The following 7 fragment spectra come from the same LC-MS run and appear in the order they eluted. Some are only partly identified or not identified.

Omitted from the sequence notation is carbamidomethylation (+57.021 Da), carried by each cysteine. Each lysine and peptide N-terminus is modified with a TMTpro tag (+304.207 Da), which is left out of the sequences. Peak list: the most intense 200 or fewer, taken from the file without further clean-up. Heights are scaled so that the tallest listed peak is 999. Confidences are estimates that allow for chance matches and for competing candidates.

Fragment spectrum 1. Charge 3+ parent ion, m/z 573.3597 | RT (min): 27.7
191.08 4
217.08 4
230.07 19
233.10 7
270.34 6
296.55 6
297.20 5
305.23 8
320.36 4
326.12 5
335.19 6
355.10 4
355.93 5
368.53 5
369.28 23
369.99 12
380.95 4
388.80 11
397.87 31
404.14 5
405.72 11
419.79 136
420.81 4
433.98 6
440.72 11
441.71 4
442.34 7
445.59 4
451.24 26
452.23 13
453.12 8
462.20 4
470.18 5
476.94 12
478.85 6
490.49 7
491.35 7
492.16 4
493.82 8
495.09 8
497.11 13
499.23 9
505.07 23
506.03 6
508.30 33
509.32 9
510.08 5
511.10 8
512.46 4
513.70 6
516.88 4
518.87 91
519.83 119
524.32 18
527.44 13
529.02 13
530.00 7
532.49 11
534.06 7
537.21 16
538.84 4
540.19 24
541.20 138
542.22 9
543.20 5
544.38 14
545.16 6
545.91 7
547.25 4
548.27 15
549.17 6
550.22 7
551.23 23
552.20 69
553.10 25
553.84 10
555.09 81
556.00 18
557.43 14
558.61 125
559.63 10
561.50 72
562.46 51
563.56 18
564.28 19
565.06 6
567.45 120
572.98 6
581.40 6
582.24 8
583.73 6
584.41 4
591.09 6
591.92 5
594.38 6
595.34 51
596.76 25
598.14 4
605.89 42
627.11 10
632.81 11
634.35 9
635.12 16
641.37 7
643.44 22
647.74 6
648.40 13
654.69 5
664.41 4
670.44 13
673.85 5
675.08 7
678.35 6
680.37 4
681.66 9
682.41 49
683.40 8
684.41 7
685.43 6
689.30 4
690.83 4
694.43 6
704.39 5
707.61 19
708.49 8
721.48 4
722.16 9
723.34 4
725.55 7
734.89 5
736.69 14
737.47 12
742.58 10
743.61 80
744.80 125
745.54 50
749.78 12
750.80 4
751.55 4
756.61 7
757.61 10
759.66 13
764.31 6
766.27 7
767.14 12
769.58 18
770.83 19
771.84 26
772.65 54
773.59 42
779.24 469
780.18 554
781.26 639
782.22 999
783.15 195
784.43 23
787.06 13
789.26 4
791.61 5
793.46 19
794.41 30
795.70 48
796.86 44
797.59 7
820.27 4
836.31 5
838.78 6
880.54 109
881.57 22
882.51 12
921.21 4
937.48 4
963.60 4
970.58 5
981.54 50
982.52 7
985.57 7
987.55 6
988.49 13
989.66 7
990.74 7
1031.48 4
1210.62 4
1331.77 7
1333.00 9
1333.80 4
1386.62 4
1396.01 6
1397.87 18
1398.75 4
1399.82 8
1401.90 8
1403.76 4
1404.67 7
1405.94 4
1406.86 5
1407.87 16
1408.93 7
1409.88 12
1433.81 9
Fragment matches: 451.24 y1+, 508.30 y2+, 595.34 y3+, 682.41 y4+, 880.54 y6+, 981.54 y7+, 369.28 b1++, 419.79 b2++, 518.87 b4++, 605.89 b6++, 596.76 b6-H2O++, 567.45 prec-H2O+++, 509.32 y2+ M+1, 683.40 y4+ M+1, 881.57 y6+ M+1, 982.52 y7+ M+1
Proposed sequence: KTPTSSGK 0.90
Precursor error: +1.0 ppm
Source protein: DNA topoisomerase 2-beta (TOP2B, Q02880)

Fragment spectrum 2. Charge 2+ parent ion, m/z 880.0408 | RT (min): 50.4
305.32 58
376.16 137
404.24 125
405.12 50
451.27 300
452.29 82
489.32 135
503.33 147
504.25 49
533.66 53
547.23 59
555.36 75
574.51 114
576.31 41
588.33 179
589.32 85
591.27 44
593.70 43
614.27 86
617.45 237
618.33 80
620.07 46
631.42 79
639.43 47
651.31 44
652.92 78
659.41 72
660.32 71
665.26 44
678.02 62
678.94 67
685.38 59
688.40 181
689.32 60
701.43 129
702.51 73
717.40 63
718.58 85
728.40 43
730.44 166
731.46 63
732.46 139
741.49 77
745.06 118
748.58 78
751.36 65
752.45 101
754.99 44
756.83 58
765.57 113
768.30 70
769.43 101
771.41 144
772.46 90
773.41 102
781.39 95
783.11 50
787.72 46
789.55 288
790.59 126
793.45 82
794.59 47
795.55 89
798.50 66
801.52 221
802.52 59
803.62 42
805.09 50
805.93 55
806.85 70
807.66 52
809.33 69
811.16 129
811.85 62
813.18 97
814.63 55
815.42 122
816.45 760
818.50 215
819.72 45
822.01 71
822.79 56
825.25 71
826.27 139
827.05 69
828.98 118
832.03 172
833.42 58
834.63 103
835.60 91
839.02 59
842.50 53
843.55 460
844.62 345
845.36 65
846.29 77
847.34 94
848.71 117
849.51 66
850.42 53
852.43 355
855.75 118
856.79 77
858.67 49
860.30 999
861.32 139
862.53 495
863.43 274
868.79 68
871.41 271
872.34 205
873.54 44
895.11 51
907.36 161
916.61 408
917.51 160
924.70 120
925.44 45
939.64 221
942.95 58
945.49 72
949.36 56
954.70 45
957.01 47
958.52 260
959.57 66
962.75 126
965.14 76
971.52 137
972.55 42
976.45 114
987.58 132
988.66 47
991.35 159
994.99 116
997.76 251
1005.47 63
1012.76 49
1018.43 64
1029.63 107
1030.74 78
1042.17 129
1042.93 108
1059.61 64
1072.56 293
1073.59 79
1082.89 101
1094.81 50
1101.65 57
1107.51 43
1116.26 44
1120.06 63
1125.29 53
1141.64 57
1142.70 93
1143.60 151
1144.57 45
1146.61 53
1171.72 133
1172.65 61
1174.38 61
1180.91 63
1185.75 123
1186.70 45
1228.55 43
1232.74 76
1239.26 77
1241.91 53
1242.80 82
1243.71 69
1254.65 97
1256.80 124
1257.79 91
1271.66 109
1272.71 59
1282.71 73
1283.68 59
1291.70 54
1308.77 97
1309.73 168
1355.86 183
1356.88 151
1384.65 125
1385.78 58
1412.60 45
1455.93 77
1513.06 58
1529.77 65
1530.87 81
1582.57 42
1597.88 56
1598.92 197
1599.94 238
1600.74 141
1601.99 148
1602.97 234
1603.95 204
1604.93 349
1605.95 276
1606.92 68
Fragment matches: 451.27 y1+, 588.33 y2+, 659.41 y3+, 843.55 y5+, 958.52 y6+, 1029.63 y7+, 1185.75 y9+, 1256.80 y10+, 1355.86 y11+, 404.24 b1+, 503.33 b2+, 574.51 b3+, 631.42 b4+, 730.44 b5+, 801.52 b6+, 916.61 b7+, 987.58 b8+, 1171.72 b10+, 1308.77 b11+, 1291.70 b11-NH3+, 376.16 a1+, 452.29 y1+ M+1, 504.25 b2+ M+1, 589.32 y2+ M+1, 731.46 b5+ M+1, 802.52 b6+ M+1, 917.51 b7+ M+1, 988.66 b8+ M+1, 1030.74 y7+ M+1, 1172.65 b10+ M+1, 1186.70 y9+ M+1, 1257.79 y10+ M+1, 1356.88 y11+ M+1
Proposed sequence: VVAGVAN(deam)ALAHK 0.99
Precursor error: +1.2 ppm

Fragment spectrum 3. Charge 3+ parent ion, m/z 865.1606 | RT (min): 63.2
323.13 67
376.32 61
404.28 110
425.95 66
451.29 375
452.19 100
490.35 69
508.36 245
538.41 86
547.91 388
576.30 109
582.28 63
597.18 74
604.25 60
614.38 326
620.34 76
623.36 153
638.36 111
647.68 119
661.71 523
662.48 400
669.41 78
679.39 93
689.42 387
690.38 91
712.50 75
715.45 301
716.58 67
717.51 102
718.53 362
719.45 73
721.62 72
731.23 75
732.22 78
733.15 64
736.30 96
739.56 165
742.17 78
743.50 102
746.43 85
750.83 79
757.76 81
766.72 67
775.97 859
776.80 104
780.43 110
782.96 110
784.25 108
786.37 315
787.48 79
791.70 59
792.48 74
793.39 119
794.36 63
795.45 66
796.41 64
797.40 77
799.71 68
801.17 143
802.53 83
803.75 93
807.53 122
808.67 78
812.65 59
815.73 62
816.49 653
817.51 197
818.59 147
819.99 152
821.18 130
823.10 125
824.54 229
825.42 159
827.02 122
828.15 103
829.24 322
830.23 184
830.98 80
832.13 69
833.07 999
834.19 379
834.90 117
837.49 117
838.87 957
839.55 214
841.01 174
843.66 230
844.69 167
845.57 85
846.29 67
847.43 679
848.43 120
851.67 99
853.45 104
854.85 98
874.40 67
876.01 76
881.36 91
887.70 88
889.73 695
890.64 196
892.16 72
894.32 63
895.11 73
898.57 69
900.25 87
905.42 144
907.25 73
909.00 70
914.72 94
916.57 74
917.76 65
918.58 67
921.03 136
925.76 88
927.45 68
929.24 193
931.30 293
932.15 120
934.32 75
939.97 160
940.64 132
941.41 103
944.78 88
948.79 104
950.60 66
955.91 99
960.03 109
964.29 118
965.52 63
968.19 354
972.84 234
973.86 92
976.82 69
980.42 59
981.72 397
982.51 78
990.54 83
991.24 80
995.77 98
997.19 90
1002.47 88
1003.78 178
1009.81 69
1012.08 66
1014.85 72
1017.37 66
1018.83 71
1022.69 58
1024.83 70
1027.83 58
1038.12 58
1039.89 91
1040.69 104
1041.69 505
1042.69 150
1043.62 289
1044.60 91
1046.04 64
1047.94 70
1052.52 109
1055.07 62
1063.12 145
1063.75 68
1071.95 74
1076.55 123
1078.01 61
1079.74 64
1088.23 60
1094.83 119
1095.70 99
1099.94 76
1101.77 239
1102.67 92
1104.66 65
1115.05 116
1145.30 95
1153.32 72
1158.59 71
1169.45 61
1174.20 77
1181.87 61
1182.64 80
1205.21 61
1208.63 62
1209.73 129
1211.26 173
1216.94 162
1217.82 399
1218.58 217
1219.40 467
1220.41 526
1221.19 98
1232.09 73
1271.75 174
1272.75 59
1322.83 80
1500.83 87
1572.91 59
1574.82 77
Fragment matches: 451.29 y1+, 614.38 y2+, 715.45 y3+, 816.49 y4+, 1043.62 y6+, 1158.59 y7+, 1271.75 y8+, 1088.23 y13++, 547.91 b4++, 1322.83 b6+, 718.53 b7++, 775.97 b8++, 833.07 b9++, 889.73 b10++, 939.97 b11++, 990.54 b12++, 981.72 b12-H2O++, 452.19 y1+ M+1, 716.58 y3+ M+1, 817.51 y4+ M+1, 1044.60 y6+ M+1, 1272.75 y8+ M+1
Proposed sequence: NKQDLDIN(deam)NITTYK 0.80; else N(deam)KQDLDINNITTYK 0.05; else NKQDLDINN(deam)ITTYK 0.05
Source protein: Calbindin (CALB1, P05937)

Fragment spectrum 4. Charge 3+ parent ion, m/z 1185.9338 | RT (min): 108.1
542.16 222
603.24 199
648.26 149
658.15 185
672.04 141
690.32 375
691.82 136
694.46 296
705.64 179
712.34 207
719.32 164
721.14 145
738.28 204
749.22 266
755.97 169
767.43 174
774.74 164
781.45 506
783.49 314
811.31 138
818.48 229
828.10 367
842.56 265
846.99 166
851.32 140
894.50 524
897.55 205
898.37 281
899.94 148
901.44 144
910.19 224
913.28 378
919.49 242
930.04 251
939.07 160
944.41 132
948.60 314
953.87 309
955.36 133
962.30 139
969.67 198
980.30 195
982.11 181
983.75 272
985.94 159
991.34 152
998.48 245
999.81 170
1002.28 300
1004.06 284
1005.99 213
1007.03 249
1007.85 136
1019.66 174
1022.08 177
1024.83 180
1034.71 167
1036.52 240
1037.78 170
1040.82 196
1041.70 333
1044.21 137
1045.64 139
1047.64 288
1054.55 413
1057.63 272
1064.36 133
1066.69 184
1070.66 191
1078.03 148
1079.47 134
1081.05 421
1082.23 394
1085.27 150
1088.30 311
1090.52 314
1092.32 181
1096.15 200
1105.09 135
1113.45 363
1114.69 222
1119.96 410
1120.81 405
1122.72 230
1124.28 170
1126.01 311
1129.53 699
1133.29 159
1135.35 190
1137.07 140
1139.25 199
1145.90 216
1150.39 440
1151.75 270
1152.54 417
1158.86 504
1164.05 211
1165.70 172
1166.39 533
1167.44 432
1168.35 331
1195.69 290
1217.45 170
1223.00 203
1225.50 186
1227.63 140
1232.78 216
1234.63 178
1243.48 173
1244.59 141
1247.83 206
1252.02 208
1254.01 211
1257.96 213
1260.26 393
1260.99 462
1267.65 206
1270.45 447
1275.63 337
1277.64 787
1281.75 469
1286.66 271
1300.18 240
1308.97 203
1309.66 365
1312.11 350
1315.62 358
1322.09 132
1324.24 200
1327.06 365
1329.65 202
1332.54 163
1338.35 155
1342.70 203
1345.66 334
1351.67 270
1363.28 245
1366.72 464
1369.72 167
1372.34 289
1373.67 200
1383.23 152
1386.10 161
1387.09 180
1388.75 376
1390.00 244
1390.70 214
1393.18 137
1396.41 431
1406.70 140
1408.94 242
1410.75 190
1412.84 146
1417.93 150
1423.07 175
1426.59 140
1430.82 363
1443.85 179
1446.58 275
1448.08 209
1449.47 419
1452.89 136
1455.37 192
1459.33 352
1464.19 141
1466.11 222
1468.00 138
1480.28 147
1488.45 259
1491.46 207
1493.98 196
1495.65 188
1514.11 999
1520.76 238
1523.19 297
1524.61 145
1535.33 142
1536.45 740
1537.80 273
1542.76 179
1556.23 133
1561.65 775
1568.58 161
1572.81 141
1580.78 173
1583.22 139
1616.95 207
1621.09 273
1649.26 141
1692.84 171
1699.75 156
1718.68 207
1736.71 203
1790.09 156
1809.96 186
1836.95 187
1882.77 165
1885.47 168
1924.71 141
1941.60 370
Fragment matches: 694.46 y3+, 781.45 y4+, 894.50 y5+, 1054.55 y6+, 1443.85 y9+, 1312.11 y20++, 648.26 b3+, 719.32 b4+, 818.48 b5+, 1275.63 b9+, 1388.75 b10+, 1836.95 b14+
Proposed sequence: LDDAVNVDEIMTDTSTSYLLCISENK via the M+1 peak 0.90
Source protein: DNA mismatch repair protein Msh3 (MSH3, P20585)

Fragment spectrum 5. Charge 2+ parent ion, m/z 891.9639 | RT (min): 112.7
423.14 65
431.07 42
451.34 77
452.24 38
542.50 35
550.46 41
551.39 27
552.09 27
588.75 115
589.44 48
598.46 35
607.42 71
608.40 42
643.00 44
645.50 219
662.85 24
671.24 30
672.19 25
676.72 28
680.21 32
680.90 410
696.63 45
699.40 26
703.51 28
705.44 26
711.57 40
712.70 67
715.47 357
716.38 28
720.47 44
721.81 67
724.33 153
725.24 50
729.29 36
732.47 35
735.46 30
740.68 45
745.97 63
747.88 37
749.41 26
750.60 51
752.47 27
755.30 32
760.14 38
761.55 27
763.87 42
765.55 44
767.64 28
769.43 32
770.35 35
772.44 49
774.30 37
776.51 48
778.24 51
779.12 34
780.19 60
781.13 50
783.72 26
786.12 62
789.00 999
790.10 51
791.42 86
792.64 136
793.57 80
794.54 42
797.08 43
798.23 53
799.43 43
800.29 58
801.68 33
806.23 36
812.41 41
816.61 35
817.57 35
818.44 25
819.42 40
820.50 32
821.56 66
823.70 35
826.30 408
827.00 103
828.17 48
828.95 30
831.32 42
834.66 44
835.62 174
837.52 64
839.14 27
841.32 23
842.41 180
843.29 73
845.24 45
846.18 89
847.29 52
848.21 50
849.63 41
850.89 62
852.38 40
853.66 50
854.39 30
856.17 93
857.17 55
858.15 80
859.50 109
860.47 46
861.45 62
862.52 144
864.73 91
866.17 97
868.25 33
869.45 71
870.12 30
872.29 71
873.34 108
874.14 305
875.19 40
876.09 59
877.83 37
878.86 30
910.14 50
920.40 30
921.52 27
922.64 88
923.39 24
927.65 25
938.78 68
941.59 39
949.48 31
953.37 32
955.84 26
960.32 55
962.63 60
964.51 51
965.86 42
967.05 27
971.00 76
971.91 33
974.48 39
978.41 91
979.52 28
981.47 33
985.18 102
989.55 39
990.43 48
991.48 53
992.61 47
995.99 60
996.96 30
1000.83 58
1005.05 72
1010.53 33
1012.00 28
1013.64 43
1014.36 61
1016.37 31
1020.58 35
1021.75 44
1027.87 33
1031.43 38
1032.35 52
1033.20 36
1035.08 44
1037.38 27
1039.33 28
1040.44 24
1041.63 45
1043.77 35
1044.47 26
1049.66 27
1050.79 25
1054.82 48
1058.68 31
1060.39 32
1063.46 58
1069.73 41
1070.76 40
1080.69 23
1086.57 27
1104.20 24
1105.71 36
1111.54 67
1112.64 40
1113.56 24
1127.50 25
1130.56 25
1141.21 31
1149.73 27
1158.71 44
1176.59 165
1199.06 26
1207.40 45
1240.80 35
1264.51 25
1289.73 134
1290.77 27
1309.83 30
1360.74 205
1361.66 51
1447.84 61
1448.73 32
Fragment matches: 607.42 y6+, 791.42 b5+, 862.52 b6+, 949.48 b7+, 1176.59 b9+, 1289.73 b10+, 1360.74 b11+, 1447.84 b12+, 645.50 b4-H2O+, 1290.77 b10+ M+1, 1361.66 b11+ M+1, 1448.73 b12+ M+1
Proposed sequence: GDADQASNILASFGL 0.90
Precursor error: +0.7 ppm
Source protein: Matrin-3 (MATR3, P43243)

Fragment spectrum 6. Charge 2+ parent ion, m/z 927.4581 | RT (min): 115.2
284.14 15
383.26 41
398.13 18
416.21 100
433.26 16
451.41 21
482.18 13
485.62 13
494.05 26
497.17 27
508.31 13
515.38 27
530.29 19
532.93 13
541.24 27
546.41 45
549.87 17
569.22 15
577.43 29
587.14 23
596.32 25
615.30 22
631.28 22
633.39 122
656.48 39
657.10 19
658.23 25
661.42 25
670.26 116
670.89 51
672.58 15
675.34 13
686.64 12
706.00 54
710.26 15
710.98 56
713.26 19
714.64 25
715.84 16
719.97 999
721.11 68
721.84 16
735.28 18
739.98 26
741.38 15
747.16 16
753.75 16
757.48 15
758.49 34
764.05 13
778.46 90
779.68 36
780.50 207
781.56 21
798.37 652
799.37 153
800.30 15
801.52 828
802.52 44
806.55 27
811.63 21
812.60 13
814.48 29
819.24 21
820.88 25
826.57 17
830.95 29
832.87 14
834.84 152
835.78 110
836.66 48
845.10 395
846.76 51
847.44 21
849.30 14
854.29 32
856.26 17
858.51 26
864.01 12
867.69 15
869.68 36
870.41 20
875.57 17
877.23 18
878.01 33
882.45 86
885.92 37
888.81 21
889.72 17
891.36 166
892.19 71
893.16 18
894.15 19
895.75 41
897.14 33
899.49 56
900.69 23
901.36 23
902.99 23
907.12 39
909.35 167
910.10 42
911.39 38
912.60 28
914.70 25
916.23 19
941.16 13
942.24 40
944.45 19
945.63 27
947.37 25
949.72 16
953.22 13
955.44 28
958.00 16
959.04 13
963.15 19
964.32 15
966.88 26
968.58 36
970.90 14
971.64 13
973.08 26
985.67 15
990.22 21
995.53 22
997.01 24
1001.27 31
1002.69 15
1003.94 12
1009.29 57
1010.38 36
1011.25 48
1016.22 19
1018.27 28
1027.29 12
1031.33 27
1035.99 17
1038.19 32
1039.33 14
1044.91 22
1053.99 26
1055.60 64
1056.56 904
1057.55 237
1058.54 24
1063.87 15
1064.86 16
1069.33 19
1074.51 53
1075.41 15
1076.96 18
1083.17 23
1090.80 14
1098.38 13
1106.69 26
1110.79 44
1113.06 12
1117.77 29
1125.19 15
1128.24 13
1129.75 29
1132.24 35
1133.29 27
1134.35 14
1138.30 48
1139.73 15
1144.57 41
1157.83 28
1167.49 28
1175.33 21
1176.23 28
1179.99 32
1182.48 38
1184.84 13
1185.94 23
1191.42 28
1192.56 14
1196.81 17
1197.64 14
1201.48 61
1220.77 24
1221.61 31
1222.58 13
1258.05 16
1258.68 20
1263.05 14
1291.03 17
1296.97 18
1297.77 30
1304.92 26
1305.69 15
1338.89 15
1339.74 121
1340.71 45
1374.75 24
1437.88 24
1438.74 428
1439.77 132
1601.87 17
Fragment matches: 416.21 y3+, 515.38 y4+, 798.37 y6+, 1074.51 y8+, 1221.61 y9+, 633.39 b3+, 780.50 b4+, 1056.56 b6+, 1339.74 b8+, 1438.74 b9+, 615.30 b3-H2O+, 899.49 a5+, 909.35 y7-H2O+ or b5-H2O+, 781.56 b4+ M+1, 799.37 y6+ M+1, 1057.55 b6+ M+1, 1075.41 y8+ M+1, 1222.58 y9+ M+1, 1340.71 b8+ M+1, 1439.77 b9+ M+1
Proposed sequence: QAEFFEPWVYSF 0.70; else something else 0.30

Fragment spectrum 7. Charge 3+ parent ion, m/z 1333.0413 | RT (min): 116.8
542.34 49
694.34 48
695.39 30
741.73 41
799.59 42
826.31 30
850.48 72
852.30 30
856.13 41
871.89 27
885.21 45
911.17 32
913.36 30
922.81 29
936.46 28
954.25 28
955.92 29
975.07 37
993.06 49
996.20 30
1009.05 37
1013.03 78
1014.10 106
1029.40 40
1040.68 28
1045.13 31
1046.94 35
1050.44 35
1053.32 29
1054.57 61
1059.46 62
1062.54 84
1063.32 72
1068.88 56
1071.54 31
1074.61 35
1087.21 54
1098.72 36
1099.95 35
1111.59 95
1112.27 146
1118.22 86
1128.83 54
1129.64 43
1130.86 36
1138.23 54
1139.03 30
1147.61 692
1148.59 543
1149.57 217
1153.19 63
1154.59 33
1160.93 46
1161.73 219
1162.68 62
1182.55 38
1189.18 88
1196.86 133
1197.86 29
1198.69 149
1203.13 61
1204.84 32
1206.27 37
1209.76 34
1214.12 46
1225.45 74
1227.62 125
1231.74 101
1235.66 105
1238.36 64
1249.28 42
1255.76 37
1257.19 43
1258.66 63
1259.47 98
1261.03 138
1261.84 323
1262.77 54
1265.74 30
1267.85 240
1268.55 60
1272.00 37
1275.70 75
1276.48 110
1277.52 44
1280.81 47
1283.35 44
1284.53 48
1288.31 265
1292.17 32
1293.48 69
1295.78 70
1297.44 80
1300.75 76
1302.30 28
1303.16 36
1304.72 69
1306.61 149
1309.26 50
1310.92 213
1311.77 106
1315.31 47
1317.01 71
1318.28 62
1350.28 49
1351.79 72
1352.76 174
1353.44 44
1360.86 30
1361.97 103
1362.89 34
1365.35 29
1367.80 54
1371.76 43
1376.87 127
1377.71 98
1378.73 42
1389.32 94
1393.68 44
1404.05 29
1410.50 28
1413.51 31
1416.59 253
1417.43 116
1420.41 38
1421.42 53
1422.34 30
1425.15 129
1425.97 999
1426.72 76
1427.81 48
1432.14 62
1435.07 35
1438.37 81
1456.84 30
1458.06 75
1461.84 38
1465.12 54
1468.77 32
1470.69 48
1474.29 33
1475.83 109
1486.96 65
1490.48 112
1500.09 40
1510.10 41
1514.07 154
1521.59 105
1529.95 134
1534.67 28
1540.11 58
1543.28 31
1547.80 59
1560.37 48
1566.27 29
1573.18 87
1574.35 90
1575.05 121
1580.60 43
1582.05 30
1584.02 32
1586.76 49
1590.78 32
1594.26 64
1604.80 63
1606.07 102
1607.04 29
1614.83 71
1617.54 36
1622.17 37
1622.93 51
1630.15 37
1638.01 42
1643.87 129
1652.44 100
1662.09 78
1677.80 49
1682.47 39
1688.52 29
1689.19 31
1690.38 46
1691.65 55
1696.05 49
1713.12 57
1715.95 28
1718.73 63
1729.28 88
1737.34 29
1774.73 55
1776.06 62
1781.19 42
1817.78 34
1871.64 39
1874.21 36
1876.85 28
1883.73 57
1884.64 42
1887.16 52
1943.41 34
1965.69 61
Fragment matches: 694.34 y6+, 850.48 y8+, 1147.61 y11+, 1275.70 y12+, 1376.87 y13+, 1475.83 y14+, 1604.80 y15+, 1040.68 b6+, 1468.77 b9+, 1062.54 b15++, 1112.27 b16++, 1161.73 b17++, 1261.84 b19++, 1361.97 b21++, 1425.97 b22++, 1652.44 b27++, 1352.76 b21-H2O++, 1643.87 b27-NH3++ or b27-H2O++, 1148.59 y11+ M+1, 1377.71 y13+ M+1
Proposed sequence: LIHEQDLEWLQ(deam)QADVVVAEVTQPSLGVGYELGR 0.25; else LIHEQDLEWLQQ(deam)ADVVVAEVTQPSLGVGYELGR 0.25; else LIHEQ(deam)DLEWLQQADVVVAEVTQPSLGVGYELGR 0.20; else LIHEQDLEWLQQADVVVAEVTQPSLGVGYELGR via the M+1 peak 0.15; else something else 0.15
Source protein: 5-hydroxymethyl-dUMP N-hydrolase (DNPH1, O43598)

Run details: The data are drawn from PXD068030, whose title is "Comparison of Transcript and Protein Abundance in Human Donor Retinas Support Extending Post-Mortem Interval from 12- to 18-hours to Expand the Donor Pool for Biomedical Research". The sample was obtained from Homo sapiens. Sample conditions: material: retina (macular punch inferior to fovea); mixed in multiplex: post-mortem interval 12 h and 18 h, 7 donors; fraction: high pH fraction 28% acetonitrile. Peptides were generated by digestion with trypsin. The instrument was Orbitrap Eclipse, and the fragmentation method was CID. Fragment m/z values are accurate only to about 0.5.